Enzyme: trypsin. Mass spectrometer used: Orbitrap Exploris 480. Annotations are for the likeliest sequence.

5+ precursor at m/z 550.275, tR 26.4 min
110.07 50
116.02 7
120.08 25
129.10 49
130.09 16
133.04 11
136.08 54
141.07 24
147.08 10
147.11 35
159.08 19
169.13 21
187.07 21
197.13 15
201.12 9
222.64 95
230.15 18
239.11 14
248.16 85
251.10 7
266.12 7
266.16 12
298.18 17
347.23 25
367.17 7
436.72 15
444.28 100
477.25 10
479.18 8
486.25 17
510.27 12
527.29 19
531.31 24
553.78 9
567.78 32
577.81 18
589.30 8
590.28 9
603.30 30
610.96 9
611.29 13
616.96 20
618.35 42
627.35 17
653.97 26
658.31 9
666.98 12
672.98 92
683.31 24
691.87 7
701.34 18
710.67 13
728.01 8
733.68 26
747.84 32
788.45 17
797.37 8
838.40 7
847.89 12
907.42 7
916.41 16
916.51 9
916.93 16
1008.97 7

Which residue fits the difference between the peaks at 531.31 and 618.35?
The match is serine (S): gap 87.04, residue mass 87.03.

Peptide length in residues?
24 residues.

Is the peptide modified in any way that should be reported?
Yes, it carries carbamidomethylation on C11.

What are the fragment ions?
y1 +K = 147.11; y2 +T = 248.16; y3 +V = 347.23; y4 +P = 444.28; y4^2 = 222.64; y5 +S = 531.31; y5^2 = 266.16; y6 +S = 618.35; y8 +GL = 788.45; y9 +Q = 916.51; y10^2 +H = 527.29; y11^2 +T = 577.81; y12^2 +V = 627.35; y13^2 +E = 691.87; b2 +AD = 187.07; b4 +YE = 479.18; b7^2 +KHK = 436.72; b8^2 +V = 486.25; b9^2 +Y = 567.78; b10^2 +A = 603.30; b11^2 +C[Carbamidomethyl] = 683.31; b12^2 +E = 747.84; b13^2 +V = 797.37; b14^2 +T = 847.89; b15^3 +H = 611.29; b16^3 +Q = 653.97; b17^2 +G = 1008.97; b17^3 = 672.98; b18^3 +L = 710.67; y1-H2O = 129.10; y1-NH3 = 130.09; y2-H2O = 230.15; b8-H2O^2 = 477.25; b15-H2O^2 = 907.42; a2 = 159.08; internal-PV-CO = 169.13; internal-PV = 197.13; internal-VT = 201.12; internal-TH = 239.11; internal-HQ = 266.12; internal-PVT = 298.18; internal-THQ = 367.17; imm. H = 110.07; imm. C(cam) = 133.04; imm. Y = 136.08

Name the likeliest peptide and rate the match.
* ADYEKHKVYAC[Carbamidomethyl]EVTHQGLSSPVTK	firm, 99%

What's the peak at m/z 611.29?
The ion b15^3 accounts for m/z 611.29: the first 15 residues (ADYEKHKVYACEVTH), charge 3+.